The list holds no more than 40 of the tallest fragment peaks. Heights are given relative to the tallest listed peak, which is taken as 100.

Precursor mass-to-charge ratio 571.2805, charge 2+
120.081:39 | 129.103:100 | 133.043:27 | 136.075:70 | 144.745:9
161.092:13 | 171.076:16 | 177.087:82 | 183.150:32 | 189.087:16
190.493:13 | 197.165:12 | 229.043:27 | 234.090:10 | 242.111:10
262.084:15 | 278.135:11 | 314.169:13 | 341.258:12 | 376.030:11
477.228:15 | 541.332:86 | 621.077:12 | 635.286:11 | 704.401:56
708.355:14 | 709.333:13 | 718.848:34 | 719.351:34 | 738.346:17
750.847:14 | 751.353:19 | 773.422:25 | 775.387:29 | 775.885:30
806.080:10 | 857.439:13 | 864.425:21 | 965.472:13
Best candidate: KVIEAYC(+57.02)TSA (99%)
Backbone bonds with an ion: 5 of 9
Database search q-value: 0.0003
Neutral mass: 1140.546 Da
Fragment assignments:
120.081:39 n/a | 129.103:100 n/a | 133.043:27 Imm-C(cam) | 136.075:70 Imm-Y | 144.745:9 n/a
161.092:13 n/a | 171.076:16 n/a | 177.087:82 y2 | 183.150:32 n/a | 189.087:16 n/a
190.493:13 n/a | 197.165:12 n/a | 229.043:27 n/a | 234.090:10 n/a | 242.111:10 n/a
262.084:15 n/a | 278.135:11 y3 | 314.169:13 int. IEA | 341.258:12 b3 | 376.030:11 n/a
477.228:15 n/a | 541.332:86 b5 | 621.077:12 n/a | 635.286:11 n/a | 704.401:56 b6
708.355:14 n/a | 709.333:13 n/a | 718.848:34 n/a | 719.351:34 n/a | 738.346:17 n/a
750.847:14 n/a | 751.353:19 n/a | 773.422:25 n/a | 775.387:29 n/a | 775.885:30 n/a
806.080:10 n/a | 857.439:13 n/a | 864.425:21 b7 | 965.472:13 b8

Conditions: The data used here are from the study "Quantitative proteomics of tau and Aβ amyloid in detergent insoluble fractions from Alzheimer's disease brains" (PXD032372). This one is from Homo sapiens. Experimental condition: material: frontal cortex; clinical group: Alzheimer's disease. Proteolytic enzyme: Lys-N. Measured on Orbitrap Eclipse (HCD).